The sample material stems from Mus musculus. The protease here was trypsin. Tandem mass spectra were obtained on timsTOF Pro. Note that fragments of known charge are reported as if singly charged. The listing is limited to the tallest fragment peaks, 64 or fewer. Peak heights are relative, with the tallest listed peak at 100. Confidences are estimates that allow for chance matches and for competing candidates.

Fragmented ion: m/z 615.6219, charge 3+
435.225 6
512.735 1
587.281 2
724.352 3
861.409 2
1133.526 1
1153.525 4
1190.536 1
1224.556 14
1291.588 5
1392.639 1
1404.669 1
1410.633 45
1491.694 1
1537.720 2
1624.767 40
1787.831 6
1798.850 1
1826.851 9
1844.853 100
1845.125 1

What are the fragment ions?
724.35: y(6), 861.41: y(7) +H, 1153.53: y(9) +EY, 1224.56: y(10) +A, 1410.63: y(11) +W, 1624.77: y(12) +K[+86.0368], 1787.83: y(13) +Y, 435.23: b(3) +GYK[+86.0368], 1844.85: precursor

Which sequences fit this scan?
GYK[+86.0368]WAEYHADIYDK 0.90